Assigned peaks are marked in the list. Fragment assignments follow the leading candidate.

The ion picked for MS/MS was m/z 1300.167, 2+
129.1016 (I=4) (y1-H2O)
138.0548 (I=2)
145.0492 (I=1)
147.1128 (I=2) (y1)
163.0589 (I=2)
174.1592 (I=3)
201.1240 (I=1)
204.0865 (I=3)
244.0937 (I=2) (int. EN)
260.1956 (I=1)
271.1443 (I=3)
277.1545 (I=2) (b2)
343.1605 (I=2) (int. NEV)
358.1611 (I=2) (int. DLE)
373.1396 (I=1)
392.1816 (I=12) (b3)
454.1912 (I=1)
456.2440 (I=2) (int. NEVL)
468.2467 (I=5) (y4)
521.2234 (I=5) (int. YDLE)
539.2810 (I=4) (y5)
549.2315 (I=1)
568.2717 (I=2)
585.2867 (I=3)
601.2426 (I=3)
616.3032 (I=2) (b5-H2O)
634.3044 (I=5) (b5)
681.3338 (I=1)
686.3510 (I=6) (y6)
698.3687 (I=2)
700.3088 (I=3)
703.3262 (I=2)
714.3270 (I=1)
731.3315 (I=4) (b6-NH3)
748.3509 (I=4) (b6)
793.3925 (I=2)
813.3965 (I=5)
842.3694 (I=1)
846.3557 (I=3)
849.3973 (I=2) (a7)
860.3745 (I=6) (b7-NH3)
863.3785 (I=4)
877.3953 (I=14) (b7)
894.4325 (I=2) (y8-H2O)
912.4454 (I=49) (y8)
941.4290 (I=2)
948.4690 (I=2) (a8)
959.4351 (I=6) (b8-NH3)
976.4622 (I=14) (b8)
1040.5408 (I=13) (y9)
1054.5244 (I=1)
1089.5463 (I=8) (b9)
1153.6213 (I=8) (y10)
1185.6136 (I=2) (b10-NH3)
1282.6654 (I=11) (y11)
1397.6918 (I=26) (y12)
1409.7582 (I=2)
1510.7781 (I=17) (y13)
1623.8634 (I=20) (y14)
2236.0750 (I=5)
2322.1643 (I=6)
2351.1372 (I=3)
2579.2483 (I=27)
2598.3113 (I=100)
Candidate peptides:
1. IYDLENEVLIDELKPEFAGYTK, probability 0.98
Mods: none
Calculated monoisotopic mass: 2598.3105 Da
Matched intensity: 57%
Backbone bonds with an ion: 16 of 21

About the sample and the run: The enzyme used for digestion was trypsin.